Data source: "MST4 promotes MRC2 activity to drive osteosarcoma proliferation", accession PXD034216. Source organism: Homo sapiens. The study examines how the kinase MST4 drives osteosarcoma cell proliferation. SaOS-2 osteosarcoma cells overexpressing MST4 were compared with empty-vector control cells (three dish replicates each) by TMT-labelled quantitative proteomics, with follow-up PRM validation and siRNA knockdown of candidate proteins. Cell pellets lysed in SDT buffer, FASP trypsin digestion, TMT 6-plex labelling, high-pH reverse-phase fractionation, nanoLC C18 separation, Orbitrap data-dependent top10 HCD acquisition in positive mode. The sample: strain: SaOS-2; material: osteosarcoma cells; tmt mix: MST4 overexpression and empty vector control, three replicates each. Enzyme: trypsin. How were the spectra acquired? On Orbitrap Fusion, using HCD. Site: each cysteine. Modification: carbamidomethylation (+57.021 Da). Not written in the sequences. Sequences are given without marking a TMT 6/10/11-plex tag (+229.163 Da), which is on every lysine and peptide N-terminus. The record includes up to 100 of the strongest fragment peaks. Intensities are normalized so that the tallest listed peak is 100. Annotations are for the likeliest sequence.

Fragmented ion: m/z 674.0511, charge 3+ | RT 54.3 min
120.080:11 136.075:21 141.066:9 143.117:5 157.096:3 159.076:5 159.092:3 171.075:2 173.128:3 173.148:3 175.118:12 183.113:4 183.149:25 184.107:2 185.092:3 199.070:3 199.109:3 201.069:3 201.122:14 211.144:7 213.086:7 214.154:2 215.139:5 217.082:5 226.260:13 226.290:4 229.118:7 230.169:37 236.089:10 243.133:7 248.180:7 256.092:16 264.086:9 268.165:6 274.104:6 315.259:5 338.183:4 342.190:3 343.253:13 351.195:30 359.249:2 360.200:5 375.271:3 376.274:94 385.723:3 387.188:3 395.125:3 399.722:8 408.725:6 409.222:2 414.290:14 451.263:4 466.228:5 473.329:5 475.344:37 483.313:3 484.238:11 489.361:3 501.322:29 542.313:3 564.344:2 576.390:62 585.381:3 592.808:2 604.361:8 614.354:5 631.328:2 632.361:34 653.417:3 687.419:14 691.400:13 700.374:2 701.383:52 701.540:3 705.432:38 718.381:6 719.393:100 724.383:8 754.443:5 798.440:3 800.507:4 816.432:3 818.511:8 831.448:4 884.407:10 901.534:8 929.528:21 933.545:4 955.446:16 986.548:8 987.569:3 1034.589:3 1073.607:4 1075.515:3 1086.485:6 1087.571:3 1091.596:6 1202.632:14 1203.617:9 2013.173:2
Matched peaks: 376.274 y1, 475.344 y2, 576.390 y3, 705.432 y4, 818.511 y5, 933.545 y6, 1034.589 y7, 343.253 b1, 414.290 b2, 501.322 b3, 632.361 b4, 719.393 b5, 929.528 b7, 986.548 b8, 1202.632 b10, 359.249 y1-NH3, 687.419 y4-H2O, 800.507 y5-H2O, 1073.607 y8-H2O, 483.313 b3-H2O, 614.354 b4-H2O, 701.383 b5-H2O, 798.440 b6-H2O, 315.259 a1, 473.329 a3, 691.400 a5, 901.534 a7, 141.066 int AS-H2O, 157.096 int SP-CO, 159.076 int AS, 173.128 int TV-CO, 183.113 int TV-H2O, 183.149 int PI-CO, 185.092 int SP, 199.070 int TD-H2O, 201.122 int TV, 211.144 int PI, 215.139 int LE-CO, 217.082 int TD, 229.118 int DL, 243.133 int LE, 256.092 int GTD-H2O, 268.165 int PIG, 274.104 int GTD, 387.188 int IGTD, 484.238 int PIGTD, 230.169 whole tag
Peptide: LASMSPIGTDLETVK
Confidence: 99%
Formula: C83[13C]8H156N18[15N]2O28S
Theoretical neutral mass: 2019.1328 Da
Precursor error: -0.6 ppm
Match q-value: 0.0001
Protein: Dystonin (DST, Q03001)
Position in protein: 6290-6304
Organism: Homo sapiens